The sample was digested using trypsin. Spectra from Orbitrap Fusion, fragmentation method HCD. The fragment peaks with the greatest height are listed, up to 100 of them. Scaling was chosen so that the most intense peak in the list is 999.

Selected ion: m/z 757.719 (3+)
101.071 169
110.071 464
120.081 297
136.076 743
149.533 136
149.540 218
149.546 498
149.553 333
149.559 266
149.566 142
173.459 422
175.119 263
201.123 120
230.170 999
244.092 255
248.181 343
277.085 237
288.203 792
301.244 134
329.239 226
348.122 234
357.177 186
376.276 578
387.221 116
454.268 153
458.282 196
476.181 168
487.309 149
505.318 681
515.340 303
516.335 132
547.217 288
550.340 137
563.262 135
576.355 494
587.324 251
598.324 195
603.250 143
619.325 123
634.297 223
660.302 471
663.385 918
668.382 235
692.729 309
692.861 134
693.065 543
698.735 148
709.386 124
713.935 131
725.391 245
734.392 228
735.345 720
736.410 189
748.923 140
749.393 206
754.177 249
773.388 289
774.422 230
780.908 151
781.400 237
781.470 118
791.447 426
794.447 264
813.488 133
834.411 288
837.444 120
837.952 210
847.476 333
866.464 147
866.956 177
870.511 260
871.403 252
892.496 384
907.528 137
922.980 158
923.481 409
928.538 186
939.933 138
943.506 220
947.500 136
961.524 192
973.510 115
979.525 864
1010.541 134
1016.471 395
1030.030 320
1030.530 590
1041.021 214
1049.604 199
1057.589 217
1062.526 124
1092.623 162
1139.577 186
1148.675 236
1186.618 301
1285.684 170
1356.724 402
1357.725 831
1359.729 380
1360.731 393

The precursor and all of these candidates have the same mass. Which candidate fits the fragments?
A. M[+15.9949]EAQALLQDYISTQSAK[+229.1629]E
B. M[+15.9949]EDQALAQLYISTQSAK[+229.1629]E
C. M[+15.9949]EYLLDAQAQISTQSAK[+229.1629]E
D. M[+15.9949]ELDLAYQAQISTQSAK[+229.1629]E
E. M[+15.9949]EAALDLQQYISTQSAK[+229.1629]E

Candidate A.

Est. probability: 99%
Assignments: 505.318 -> y2, 576.355 -> y3, 663.385 -> y4, 791.447 -> y5, 892.496 -> y6, 979.525 -> y7, 277.085 -> b2, 348.122 -> b3, 476.181 -> b4, 547.217 -> b5, 660.302 -> b6, 773.388 -> b7, 1016.471 -> b9, 487.309 -> y2-H2O, 774.422 -> y5-NH3, 387.221 -> y5-H2O++, 709.386 -> b7-CH4SO, 837.444 -> b8-CH4SO, 357.177 -> int. LQD, 516.335 -> int. SAK[+229.1629], 101.071 -> immonium Q, 136.076 -> immonium Y, 230.170 -> tag ion